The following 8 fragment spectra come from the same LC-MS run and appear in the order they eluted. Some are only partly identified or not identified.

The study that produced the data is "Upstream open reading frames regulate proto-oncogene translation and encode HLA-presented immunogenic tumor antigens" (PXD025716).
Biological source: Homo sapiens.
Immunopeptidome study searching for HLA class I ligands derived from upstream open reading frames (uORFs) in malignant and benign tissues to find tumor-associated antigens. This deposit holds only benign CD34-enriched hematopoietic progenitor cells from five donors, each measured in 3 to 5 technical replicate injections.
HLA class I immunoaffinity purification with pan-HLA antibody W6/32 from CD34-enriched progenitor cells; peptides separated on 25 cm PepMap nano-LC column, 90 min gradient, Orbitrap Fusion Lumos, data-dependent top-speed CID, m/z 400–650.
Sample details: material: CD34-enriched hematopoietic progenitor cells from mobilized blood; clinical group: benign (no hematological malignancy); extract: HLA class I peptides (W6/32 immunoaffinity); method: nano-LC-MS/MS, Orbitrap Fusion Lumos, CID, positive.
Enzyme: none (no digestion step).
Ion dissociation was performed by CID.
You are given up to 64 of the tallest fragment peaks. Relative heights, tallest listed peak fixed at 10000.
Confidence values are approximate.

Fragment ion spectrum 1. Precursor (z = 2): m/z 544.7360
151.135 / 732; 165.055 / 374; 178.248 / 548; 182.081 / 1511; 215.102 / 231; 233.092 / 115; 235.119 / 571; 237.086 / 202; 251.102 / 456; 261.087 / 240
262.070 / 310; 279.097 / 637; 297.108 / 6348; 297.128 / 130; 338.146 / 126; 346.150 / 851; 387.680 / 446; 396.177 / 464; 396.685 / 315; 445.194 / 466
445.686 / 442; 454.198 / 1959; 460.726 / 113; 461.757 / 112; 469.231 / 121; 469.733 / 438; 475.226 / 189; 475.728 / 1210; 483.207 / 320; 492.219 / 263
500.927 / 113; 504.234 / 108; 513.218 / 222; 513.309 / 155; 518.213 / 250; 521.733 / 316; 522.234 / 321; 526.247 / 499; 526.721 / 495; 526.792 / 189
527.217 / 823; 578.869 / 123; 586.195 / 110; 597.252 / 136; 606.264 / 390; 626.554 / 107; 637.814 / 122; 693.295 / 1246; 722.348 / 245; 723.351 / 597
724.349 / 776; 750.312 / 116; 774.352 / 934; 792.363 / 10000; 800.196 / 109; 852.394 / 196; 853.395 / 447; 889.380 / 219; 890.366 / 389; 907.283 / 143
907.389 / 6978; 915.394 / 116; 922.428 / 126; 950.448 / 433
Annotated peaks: y1 at 182.081; y2 at 297.108; y3 at 396.177; y4 at 483.207; y5 at 597.252; b2 at 235.119; b4 at 492.219; b5 at 606.264; b6 at 693.295; b7 at 792.363; b7^2 at 396.685; b8 at 907.389; b8^2 at 454.198; y2-18 at 279.097; b3-18 at 346.150; b6-18^2 at 338.146; b7-18 at 774.352; b7-18^2 at 387.680; b8-18 at 889.380; b8-17 at 890.366; b8-18^2 at 445.194; b8-17^2 at 445.686; VD internal at 215.102
Leading candidate: HPEQNSVDY
Match confidence: 0.99
PTMs: none
Monoisotopic mass: 1087.4571 Da
Matched intensity: 74%
Bonds covered: 6 of 8
Species: Homo sapiens
Order taken from the database: H1-P2, E3-Q4

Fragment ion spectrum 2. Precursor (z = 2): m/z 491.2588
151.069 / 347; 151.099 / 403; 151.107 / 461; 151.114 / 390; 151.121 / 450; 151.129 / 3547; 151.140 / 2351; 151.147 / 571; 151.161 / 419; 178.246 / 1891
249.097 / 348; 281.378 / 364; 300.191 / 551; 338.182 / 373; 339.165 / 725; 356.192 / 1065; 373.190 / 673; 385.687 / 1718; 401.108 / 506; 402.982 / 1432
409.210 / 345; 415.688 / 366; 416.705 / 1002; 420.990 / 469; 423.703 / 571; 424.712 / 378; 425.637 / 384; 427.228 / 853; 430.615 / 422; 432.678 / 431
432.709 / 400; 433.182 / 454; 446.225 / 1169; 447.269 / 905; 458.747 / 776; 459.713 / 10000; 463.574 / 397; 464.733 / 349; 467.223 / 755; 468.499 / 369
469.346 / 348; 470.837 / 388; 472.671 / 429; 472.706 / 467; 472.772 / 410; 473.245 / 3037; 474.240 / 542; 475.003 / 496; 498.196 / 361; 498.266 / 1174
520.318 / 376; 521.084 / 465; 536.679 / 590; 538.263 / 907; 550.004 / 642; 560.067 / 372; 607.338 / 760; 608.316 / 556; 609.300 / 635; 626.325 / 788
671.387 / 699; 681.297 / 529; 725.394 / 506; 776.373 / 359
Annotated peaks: y4 at 427.228; y5 at 498.266; y7 at 725.394; b3 at 356.192; b6 at 626.325; b3-18 at 338.182; b3-17 at 339.165; b4-17 at 467.223; b5-17 at 538.263; b6-18 at 608.316; b6-17 at 609.300; b7-18^2 at 373.190; b8-18^2 at 416.705
Leading candidate: QQVQAAHSL
Match confidence: 0.99
PTMs: none
Monoisotopic mass: 980.5039 Da
Matched intensity: 18%
Bonds covered: 5 of 8
Species: Homo sapiens
Order taken from the database: H7-L9

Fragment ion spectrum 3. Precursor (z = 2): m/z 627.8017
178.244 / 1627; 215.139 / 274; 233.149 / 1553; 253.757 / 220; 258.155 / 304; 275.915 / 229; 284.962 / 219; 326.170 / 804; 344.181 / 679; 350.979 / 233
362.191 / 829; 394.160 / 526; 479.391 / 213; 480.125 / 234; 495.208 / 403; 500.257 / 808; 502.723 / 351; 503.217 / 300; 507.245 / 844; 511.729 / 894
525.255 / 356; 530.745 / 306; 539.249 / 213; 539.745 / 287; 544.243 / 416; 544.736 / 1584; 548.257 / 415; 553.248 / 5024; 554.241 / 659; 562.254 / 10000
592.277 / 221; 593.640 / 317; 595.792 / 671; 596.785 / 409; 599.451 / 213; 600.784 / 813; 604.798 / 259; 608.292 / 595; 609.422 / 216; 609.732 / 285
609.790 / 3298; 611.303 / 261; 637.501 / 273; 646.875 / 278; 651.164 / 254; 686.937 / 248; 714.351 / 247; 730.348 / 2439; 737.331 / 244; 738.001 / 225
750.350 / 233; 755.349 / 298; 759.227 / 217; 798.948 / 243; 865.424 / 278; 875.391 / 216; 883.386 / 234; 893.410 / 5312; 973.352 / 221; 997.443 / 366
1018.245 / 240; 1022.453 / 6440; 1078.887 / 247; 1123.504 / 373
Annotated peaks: y2 at 233.149; y3 at 362.191; y4 at 525.255; y6 at 755.349; y8 at 997.443; b2 at 258.155; b4 at 500.257; b6 at 730.348; b7 at 893.410; b8 at 1022.453; b8^2 at 511.729; b9 at 1123.504; b9^2 at 562.254; y2-18 at 215.139; y3-18 at 344.181; y4-18 at 507.245; y5-18 at 608.292; y6-18 at 737.331; b7-18 at 875.391; b8-18^2 at 502.723; b8-17^2 at 503.217; b9-18^2 at 553.248; ETY internal at 394.160; TYET internal at 495.208
Leading candidate: TRNQETYETL
Match confidence: 0.99
PTMs: none
Monoisotopic mass: 1253.5888 Da
Matched intensity: 69%
Bonds covered: 6 of 9
Species: Homo sapiens
Order taken from the database: T1-R2, N3-Q4, E5-T6

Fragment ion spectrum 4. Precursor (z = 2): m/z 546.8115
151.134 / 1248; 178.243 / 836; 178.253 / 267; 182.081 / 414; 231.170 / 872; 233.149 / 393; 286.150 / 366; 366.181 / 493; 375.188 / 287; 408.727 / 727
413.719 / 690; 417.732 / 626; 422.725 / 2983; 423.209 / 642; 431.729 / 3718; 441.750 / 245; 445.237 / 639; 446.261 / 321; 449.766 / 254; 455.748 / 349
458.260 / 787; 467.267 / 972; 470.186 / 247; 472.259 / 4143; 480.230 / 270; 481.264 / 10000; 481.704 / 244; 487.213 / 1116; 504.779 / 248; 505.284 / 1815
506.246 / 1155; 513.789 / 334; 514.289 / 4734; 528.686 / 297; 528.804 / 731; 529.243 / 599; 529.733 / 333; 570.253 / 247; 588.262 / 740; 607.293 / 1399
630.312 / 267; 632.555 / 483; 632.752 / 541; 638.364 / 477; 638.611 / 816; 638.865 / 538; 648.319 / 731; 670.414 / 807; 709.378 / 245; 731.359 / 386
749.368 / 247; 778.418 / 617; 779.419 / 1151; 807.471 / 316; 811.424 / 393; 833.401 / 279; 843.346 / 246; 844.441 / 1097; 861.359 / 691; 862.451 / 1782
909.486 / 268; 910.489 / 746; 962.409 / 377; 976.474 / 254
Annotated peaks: y2 at 231.170; y6 at 670.414; y7 at 807.471; b2 at 286.150; b3 at 423.209; b5 at 648.319; b6 at 749.368; b6^2 at 375.188; b7 at 862.451; b7^2 at 431.729; b8^2 at 481.264; b5-18 at 630.312; b6-18 at 731.359; b6-18^2 at 366.181; b7-18 at 844.441; b7-18^2 at 422.725; b8-18^2 at 472.259
Leading candidate: ERHPQTIVL
Match confidence: 0.99
PTMs: none
Monoisotopic mass: 1091.6087 Da
Matched intensity: 48%
Bonds covered: 6 of 8
Species: Homo sapiens
Order taken from the database: E1-R2, P4-Q5

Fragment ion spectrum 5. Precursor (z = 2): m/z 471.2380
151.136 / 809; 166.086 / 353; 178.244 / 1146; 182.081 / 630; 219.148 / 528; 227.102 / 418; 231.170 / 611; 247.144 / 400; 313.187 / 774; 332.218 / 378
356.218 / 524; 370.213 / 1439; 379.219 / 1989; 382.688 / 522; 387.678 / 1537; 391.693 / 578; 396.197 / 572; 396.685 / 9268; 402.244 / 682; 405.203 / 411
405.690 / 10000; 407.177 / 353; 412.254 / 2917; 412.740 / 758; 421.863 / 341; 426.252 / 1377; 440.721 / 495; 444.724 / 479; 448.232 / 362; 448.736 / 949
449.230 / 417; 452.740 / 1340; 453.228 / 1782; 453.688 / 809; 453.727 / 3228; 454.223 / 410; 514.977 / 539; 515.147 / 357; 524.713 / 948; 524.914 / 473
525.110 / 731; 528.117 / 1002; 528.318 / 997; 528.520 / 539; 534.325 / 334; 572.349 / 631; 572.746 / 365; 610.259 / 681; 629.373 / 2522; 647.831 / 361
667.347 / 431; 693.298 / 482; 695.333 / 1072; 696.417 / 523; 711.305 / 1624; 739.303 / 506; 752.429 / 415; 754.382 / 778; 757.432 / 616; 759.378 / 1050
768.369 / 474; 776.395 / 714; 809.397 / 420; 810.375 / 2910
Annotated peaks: y2 at 231.170; y3 at 332.218; b6 at 610.259; b7 at 711.305; b8 at 810.375; b8^2 at 405.690; b7-18 at 693.298; b8-18^2 at 396.685
Leading candidate: DHNATATVL
Match confidence: 0.90
PTMs: none
Monoisotopic mass: 940.4614 Da
Matched intensity: 36%
Bonds covered: 3 of 8
Species: Homo sapiens
Order taken from the database: D1-A6

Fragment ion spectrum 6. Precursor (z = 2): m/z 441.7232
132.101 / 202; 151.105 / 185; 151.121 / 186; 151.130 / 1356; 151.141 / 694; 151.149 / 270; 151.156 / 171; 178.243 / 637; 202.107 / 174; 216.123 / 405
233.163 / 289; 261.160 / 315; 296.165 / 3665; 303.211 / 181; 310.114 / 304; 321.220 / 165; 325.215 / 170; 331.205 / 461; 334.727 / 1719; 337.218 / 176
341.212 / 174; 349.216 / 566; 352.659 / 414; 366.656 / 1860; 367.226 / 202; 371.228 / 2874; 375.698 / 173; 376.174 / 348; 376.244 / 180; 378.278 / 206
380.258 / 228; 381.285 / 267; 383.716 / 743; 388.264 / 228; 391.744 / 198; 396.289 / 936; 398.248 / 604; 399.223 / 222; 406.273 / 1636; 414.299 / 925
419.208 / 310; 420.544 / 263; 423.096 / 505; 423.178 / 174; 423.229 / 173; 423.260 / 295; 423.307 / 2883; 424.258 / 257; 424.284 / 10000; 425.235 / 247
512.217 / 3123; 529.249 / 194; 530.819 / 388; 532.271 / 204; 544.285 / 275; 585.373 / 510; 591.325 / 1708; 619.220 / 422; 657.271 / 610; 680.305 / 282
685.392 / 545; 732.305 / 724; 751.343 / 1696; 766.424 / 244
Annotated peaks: y1 at 132.101; y4 at 371.228; b5 at 512.217; b7 at 680.305; b8 at 751.343
Leading candidate: APDPMPAAL
Match confidence: 0.80
Not ruled out: other (prob. 0.20)

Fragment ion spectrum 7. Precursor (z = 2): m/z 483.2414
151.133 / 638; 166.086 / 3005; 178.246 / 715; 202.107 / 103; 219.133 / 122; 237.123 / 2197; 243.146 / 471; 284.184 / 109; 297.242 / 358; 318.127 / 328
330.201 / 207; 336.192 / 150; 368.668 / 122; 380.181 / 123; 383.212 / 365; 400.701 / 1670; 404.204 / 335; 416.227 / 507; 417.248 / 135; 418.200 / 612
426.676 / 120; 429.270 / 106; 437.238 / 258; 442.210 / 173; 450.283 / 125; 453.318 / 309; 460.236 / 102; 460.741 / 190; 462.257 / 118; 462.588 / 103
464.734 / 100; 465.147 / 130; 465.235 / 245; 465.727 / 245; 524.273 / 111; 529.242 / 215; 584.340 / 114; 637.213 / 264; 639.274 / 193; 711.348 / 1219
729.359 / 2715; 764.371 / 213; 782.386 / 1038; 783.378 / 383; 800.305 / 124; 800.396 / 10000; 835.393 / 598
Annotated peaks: y1 at 166.086; y2 at 237.123; y3 at 336.192; y4 at 437.238; y5 at 524.273; b4 at 442.210; b5 at 529.242; b7 at 729.359; b8 at 800.396; b7-18 at 711.348; b8-18 at 782.386
Leading candidate: NPVMSTVAF
Match confidence: 0.99
PTMs: none
Monoisotopic mass: 964.4688 Da
Matched intensity: 66%
Bonds covered: 5 of 8
Order taken from the database: N1-M4

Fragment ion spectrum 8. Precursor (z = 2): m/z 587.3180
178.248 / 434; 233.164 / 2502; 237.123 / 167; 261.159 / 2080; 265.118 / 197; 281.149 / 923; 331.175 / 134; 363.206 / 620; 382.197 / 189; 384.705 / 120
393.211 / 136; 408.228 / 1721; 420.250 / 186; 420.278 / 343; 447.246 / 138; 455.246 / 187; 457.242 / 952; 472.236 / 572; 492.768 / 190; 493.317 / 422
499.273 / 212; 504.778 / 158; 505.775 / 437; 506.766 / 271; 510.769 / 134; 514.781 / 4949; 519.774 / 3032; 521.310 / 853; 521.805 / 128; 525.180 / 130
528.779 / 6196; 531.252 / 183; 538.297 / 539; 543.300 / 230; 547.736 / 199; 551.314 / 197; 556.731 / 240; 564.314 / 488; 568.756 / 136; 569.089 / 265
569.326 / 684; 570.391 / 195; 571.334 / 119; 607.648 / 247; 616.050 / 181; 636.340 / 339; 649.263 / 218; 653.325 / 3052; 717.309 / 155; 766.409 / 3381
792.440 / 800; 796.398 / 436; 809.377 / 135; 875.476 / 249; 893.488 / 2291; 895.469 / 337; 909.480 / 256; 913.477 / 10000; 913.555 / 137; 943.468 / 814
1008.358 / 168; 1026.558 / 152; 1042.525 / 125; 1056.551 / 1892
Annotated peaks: y2 at 281.149; y3 at 382.197; y4 at 538.297; y5 at 653.325; y6 at 766.409; y7 at 913.477; y7^2 at 457.242; y8 at 1026.558; b2 at 261.159; b3 at 408.228; b4 at 521.310; b5 at 636.340; b6 at 792.440; b7 at 893.488; b7^2 at 447.246; b8 at 1056.551; b8^2 at 528.779; y7-18 at 895.469; y8-18^2 at 504.778; b7-18 at 875.476; b8-18^2 at 519.774; a2 at 233.164; a4 at 493.317; TY-28 internal at 237.123; TY internal at 265.118
Leading candidate: FLFLDRTYV
Match confidence: 0.99
PTMs: none
Monoisotopic mass: 1172.6230 Da
Matched intensity: 74%
Bonds covered: 8 of 8
Order taken from the database: none